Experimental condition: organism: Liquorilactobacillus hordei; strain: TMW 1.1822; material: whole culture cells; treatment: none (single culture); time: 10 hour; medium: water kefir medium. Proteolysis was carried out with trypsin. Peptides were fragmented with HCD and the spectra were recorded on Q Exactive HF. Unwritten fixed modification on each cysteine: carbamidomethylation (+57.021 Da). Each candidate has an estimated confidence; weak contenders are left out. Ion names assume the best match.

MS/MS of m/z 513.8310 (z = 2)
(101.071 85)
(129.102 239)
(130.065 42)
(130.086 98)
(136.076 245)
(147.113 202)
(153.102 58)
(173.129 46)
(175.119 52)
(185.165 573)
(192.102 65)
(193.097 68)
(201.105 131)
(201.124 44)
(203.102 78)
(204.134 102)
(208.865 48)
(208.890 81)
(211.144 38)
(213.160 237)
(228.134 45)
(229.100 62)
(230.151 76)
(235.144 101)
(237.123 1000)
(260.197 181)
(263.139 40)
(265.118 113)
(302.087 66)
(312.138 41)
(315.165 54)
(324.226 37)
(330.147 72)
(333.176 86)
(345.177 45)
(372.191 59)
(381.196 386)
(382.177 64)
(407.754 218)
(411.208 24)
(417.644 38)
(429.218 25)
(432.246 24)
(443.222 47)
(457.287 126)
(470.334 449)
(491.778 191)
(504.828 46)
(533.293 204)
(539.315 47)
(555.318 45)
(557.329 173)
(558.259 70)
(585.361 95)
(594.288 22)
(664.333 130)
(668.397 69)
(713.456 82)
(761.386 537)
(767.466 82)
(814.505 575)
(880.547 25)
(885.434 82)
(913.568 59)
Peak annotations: 147.113 is y(1); 260.197 is y(2); 470.334 is y(4); 585.361 is y(5); 713.456 is y(6); 814.505 is y(7); 407.754 is y(7)^2; 913.568 is y(8); 457.287 is y(8)^2; 213.160 is b(2); 557.329 is b(5); 767.466 is b(7); 880.547 is b(8); 129.102 is y(1)-H2O; 130.086 is y(1)-NH3; 539.315 is b(5)-H2O; 185.165 is a(2); 504.828 is precursor-H2O^2; 324.226 is internal-PIL; 345.177 is internal-TKD
Best candidate: LVTKDPILK [99%]
Modifications: none
Precursor mass error: -1.0 ppm
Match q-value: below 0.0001
Source protein: Alpha/beta hydrolase fold-3 domain-containing protein (BSQ49_08000, A0A3Q8CZH3)
Residues: 215-223
Organism: Liquorilactobacillus hordei
Order not fixed by the main ion series: P6-I7
Probably co-isolated: TYPMTVEGK/2 at m/z 513.25, with 204.134 is y(2); 265.118 is b(2); 333.176 is y(3); 432.246 is y(4); 533.293 is y(5); 664.333 is y(6); 761.386 is y(7)